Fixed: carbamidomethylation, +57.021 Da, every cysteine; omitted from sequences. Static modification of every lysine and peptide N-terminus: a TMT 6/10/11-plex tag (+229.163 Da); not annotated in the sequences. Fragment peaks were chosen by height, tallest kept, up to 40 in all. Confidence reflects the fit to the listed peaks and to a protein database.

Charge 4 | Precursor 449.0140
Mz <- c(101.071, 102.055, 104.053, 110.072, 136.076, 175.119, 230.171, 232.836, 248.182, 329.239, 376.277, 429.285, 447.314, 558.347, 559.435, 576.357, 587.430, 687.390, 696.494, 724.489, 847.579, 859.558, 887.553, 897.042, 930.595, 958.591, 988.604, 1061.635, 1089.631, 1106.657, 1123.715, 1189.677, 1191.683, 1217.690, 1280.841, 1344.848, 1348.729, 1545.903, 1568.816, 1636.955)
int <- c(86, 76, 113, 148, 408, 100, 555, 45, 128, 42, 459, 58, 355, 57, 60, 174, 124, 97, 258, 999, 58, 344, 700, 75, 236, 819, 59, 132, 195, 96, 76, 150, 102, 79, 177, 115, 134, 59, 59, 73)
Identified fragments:
y1: 376.28
y2: 447.31
y3: 576.36
b1: 587.43
b2: 724.49
b3: 887.55
b4: 958.59
b5: 1089.63
b6: 1217.69
y3-18: 558.35
y4-17: 687.39
a1: 559.44
a2: 696.49
a3: 859.56
a4: 930.60
a5: 1061.64
Imm-Q: 101.07
Imm-E: 102.06
Imm-M: 104.05
Imm-H: 110.07
Imm-Y: 136.08
whole tag: 230.17
Candidate: KHYAMQEAK
Confidence in the match: 99%
Also possible: -
Elemental formula: C72[13C]12H136N17[15N]3O20S
Calculated mass: 1792.0274 Da
Intensity explained: 80%
Cleavages seen: 8 of 8
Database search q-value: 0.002
Protein match: Reticulocalbin-2 (RCN2, Q14257)
Protein positions: 95-103
Protein's organism: Homo sapiens
Measured neutral mass: 1792.027 Da
Peptide ends: one end was not made by the enzyme
Stretches of unproven order: none

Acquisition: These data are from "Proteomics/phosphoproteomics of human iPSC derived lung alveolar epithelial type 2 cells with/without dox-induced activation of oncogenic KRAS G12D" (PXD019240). The sample was prepared from Homo sapiens. Recorded for this sample: strain: iPSC line with NKX2-1 GFP and SFTPC tdTomato reporters; material: iPSC-derived alveolar epithelial type 2 cells; genotype: doxycycline-inducible KRAS G12D in AAVS1; extract: whole proteome; tmt mix: doxycycline vs vehicle. The protease here was trypsin. The peptides were measured on Q Exactive HF-X. The software merged each recognised isotope cluster into one peak at charge 1.